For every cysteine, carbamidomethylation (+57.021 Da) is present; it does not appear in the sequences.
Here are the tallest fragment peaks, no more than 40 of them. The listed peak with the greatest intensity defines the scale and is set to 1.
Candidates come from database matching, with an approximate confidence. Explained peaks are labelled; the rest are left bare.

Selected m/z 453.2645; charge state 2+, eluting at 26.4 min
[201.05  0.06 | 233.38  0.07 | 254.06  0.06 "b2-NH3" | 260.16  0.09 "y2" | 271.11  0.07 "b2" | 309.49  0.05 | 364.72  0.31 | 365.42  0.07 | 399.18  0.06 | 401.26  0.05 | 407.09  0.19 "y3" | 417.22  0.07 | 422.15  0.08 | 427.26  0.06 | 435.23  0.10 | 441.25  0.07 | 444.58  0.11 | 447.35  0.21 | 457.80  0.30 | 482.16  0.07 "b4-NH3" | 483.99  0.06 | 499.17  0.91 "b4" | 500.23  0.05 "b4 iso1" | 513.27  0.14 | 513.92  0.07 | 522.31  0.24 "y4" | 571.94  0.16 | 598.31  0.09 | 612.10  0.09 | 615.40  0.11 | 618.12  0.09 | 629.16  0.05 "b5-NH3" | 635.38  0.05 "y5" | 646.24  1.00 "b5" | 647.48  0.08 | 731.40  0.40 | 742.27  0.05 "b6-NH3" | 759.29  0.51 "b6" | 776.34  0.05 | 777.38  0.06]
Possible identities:
1) RNLDFLK | high
Calculated mass: 904.5131 Da
Mass error: +1.5 ppm
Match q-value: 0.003
Protein match: Plexin domain-containing protein 2 (PLXDC2, Q6UX71)
Location: 67-73
Measured neutral mass: 904.514 Da
Order not shown by the fragments: R1-N2

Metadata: Organism of origin: Homo sapiens. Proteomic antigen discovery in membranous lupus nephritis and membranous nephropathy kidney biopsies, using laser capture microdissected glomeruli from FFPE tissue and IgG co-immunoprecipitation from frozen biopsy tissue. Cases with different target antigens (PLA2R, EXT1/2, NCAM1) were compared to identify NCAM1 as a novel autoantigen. Proteins were digested with trypsin. MS/MS acquired on Orbitrap Fusion Lumos. Fragment tolerance: 0.5 m/z.